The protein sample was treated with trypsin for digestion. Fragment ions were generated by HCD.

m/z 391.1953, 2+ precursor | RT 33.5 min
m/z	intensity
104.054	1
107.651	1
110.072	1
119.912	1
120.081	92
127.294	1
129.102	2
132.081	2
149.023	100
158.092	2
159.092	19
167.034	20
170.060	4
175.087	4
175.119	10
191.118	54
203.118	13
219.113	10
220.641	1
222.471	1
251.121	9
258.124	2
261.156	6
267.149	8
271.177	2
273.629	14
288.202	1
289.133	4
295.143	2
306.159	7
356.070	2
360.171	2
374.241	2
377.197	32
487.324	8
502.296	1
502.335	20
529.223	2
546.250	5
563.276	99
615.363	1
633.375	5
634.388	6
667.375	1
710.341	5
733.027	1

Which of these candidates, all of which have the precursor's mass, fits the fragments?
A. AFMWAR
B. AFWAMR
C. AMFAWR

(B)

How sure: firm, 99%
Fragment matches: 104.054 -> immonium M, 120.081 -> immonium F, 158.092 -> y1-NH3+, 159.092 -> immonium W, 175.119 -> y1+, 191.118 -> a2+, 219.113 -> b2+, 258.124 -> int. WA, 273.629 -> y4-NH3++, 289.133 -> y2-NH3+, 306.159 -> y2+, 360.171 -> y3-NH3+, 377.197 -> y3+, 546.250 -> y4-NH3+, 563.276 -> y4+, 710.341 -> y5+